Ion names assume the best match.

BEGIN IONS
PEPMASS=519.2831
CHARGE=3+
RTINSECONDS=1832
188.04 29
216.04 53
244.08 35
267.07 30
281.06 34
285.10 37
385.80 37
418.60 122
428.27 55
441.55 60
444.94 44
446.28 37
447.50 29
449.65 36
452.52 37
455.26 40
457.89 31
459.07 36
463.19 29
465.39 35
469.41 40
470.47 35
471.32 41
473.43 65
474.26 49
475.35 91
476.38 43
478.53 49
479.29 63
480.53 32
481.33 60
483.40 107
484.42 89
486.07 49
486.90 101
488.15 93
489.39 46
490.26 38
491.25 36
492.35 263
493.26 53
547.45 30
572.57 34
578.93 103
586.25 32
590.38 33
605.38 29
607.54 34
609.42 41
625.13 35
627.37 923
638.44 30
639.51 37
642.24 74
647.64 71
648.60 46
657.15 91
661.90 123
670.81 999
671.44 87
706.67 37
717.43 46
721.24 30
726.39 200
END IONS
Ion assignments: 216.04 b2+, 244.08 y2+, 418.60 y12+++, 428.27 y4+, 486.90 y9++, 578.93 y11++, 627.37 y12++, 657.15 b13++, 661.90 y13-H2O++, 670.81 y13++
Top candidate: NTSPPSSDKTIIAPK
Reliability: 99%
Modifications: none | Chemical formula: C67H114N18O24 | Calculated monoisotopic mass: 1554.8253 Da | Precursor error: +1.4 ppm | Backbone bonds with an ion: 6 of 14 | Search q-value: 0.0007 | Observed mass: 1554.827 Da

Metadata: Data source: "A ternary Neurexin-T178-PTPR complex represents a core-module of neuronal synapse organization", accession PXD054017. Species listed for the study: Mus musculus and Rattus norvegicus. Sample conditions: material: brain membrane fraction; treatment: affinity purification with anti-TAFA1; method: Orbitrap Elite, CID top10. Enzymatic digestion was performed using trypsin. Precursors were fragmented using CID. MS2 resolution: low (0.5 m/z tolerance).